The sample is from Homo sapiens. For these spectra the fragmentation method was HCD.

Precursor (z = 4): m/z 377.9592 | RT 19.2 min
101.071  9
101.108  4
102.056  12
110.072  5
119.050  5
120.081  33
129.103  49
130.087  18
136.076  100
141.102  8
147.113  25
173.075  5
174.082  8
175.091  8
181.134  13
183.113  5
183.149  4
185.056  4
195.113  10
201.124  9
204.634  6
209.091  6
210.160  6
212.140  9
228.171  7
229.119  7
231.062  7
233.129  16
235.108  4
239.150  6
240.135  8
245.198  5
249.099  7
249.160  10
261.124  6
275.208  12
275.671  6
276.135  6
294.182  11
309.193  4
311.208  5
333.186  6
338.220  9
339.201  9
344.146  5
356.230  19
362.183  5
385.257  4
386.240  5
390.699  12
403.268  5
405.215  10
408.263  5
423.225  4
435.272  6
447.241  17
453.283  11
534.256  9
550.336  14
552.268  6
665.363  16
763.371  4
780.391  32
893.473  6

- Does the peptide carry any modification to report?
  No modification to report.

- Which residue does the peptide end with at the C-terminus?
  Lysine, symbol K.

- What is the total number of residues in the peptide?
  It contains 12 residues.

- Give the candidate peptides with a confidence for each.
  KVQPYLDDFQKK
Confidence: 99%

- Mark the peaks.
  * 136.076 = immonium Y
* 129.103 = y1-H2O
* 120.081 = immonium F
* 780.391 = y6
* 147.113 = y1
* 356.230 = b3
* 130.087 = y1-NH3
* 447.241 = y7 2+
* 665.363 = y5
* 233.129 = int. PY-CO
* 550.336 = y4
* 275.208 = y2
* 390.699 = y6 2+
* 453.283 = b4
* 338.220 = b3-H2O
* 339.201 = b3-NH3
* 101.071 = immonium Q
* 201.124 = int. LD-CO
* 231.062 = int. DD
* 228.171 = b2
* 229.119 = int. LD
* 276.135 = int. FQ
* 261.124 = int. PY
* 893.473 = y7
* 333.186 = y5 2+
* 210.160 = b2-H2O
* 435.272 = b4-H2O
* 275.671 = y4 2+
* 386.240 = y3-NH3
* 344.146 = int. LDD
* 403.268 = y3
* 385.257 = y3-H2O
* 763.371 = y6-NH3
* 101.108 = a1